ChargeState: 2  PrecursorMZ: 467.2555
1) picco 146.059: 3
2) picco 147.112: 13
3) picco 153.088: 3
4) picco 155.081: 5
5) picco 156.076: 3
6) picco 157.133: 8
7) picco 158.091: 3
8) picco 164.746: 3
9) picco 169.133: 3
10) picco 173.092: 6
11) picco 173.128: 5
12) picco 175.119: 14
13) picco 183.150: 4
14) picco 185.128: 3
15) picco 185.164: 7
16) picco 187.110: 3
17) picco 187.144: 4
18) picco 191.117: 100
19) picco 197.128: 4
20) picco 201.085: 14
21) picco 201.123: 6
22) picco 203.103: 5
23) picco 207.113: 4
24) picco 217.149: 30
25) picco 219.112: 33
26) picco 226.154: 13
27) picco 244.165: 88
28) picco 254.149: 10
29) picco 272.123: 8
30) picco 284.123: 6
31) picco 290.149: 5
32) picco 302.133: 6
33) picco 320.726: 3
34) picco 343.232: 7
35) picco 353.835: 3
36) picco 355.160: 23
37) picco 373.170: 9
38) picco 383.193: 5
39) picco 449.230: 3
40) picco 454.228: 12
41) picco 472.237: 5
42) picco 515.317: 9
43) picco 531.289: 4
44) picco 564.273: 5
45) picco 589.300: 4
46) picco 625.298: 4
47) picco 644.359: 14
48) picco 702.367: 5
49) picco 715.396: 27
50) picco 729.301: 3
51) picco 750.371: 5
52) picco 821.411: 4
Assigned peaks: 147.112 [y1]; 244.165 [y2]; 343.232 [y3]; 515.317 [y5]; 644.359 [y6]; 715.396 [y7]; 219.112 [b2]; 290.149 [b3]; 226.154 [y2-H2O]; 191.117 [a2]; 155.081 [internal AT-H2O]; 169.133 [internal VP-CO]; 173.092 [internal AT]; 173.128 [internal TV-CO]; 197.128 [internal VP]; 201.085 [internal AE]; 201.123 [internal TV]; 272.123 [internal AEA]; 284.123 [internal EAT-H2O]; 302.133 [internal EAT]; 373.170 [internal AEAT]
Possible sequences:
#1 AFAEATVPK (confidence 99%)
Mass error: -0.3 ppm
Explained intensity: 66%
Bonds covered: 6 of 8
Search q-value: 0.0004
Protein: Propionyl-CoA carboxylase beta chain, mitochondrial (PCCB, P05166)
Residues: 418-426
Observed mass: 932.496 Da
Specificity: one end was not made by the enzyme

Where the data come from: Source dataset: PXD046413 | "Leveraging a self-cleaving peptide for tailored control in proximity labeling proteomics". Derived from Homo sapiens. Recorded for this sample: material: cells; extract: streptavidin pull-down of biotinylated proteins. The protease used was trypsin. The spectra were recorded on Q Exactive HF. Fragment peaks have been charge-reduced to 1+ wherever their charge could be determined.